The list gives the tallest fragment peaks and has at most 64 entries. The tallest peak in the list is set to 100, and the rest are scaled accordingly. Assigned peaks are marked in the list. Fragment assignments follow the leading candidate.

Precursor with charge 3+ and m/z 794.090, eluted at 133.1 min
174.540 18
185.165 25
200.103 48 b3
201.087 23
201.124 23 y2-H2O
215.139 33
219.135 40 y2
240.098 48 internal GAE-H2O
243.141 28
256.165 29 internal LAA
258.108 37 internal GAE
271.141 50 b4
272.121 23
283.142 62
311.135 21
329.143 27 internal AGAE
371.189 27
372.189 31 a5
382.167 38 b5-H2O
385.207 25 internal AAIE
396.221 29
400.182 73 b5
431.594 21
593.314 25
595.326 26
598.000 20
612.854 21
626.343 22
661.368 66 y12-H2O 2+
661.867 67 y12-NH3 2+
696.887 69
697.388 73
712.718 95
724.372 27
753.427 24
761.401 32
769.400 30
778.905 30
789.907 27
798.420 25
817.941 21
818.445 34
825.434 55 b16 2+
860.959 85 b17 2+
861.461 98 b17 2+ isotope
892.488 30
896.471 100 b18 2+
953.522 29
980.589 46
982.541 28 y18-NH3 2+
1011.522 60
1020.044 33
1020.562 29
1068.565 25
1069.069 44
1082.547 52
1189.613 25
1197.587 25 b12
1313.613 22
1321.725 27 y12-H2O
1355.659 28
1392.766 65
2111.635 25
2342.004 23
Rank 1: AAGAEPATC(+57.02)VLRPELLAAIEQLS
Confidence: very likely, 90%
PTMs: carbamidomethylation on C9
Calculated mass: 2379.2468 Da
Explained intensity: 41%
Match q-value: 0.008
Residues whose order the peaks leave open: A1-G3, P6-R12, P13-L16, I19-Q21, L22-S23

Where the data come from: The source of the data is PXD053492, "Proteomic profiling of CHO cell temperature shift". Sample species: Cricetulus griseus. Experimental condition: strain: CHO-K1 (monoclonal antibody producing); material: cells; medium: SFM-II; treatment: 37 °C (no shift). Proteins were digested with trypsin. The measurements used Orbitrap Eclipse as the mass spectrometer and HCD for fragmentation.